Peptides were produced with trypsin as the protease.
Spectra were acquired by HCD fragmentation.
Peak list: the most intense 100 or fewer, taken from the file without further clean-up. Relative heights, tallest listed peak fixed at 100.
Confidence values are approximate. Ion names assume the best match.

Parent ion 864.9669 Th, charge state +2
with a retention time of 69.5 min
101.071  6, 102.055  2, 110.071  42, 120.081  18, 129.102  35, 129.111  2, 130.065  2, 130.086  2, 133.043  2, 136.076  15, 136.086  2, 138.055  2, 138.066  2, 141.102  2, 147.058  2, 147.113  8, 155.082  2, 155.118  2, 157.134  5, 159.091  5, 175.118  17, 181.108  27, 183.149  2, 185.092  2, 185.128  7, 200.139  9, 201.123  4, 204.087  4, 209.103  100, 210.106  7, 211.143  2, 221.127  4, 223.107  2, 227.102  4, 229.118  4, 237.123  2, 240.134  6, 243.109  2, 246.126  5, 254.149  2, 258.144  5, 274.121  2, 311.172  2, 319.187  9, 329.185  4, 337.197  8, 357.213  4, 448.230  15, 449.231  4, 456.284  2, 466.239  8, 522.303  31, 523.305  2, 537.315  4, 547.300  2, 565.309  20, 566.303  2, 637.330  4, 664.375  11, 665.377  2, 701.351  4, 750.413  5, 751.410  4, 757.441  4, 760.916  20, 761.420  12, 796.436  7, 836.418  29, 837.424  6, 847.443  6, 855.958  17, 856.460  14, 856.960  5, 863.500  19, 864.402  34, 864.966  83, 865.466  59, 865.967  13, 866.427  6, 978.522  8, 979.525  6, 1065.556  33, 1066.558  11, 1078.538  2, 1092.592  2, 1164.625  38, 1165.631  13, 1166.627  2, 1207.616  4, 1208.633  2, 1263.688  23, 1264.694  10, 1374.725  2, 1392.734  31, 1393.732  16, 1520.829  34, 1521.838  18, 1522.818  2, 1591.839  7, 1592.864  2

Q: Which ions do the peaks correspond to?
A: 209.103 [b2]; 864.966 [precursor²⁺]; 865.466 [precursor²⁺ 13C]; 110.071 [H immonium]; 1164.625 [y10]; 1520.829 [y13]; 1065.556 [y9]; 1392.734 [y12]; 522.303 [y4]; 181.108 [a2]; 1263.688 [y11]; 760.916 [y13²⁺]; 565.309 [b5]; 1521.838 [y13 13C]; 120.081 [F immonium]; 175.118 [y1]; 855.958 [precursor-H2O²⁺]; 1393.732 [y12 13C]; 448.230 [b4-H2O]; 856.460 [precursor-H2O²⁺ 13C]; 865.967 [precursor²⁺ 13C2]; 1165.631 [y10 13C]; 761.420 [y13²⁺ 13C]; 1066.558 [y9 13C]; 664.375 [b6]; 1264.694 [y11 13C]; 200.139 [int AK]; 319.187 [b3-H2O]; 978.522 [y8]; 337.197 [b3]; 466.239 [b4]; 796.436 [y14²⁺]; 210.106 [b2 13C]; 979.525 [y8 13C]; 240.134 [int KE-H2O]; 258.144 [int KE]; 750.413 [y6]; 856.960 [precursor-H2O²⁺ 13C2]; 537.315 [a5]; 449.231 [b4-H2O 13C]; 751.410 [y6 13C]; 1207.616 [b11]; 637.330 [y5]; 357.213 [int KEV]; 229.118 [int EV]; 201.123 [int EV-CO]; 665.377 [b6 13C]; 523.305 [y4 13C]; 102.055 [E immonium]; 547.300 [b5-H2O]; 1166.627 [y10 13C2]; 1092.592 [b10]; 1374.725 [y12-H2O]

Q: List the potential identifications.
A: HAKEVVSDLIDSFLR
Confidence: 0.99

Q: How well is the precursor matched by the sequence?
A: Calculated m/z 864.9676 implies an error of -0.8 ppm.

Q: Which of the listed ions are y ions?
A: y1, y4, y5, y6, y8, y9, y10, y11, y12, y13 and y14.

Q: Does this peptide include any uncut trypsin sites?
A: The number of missed sites is 1: after K3.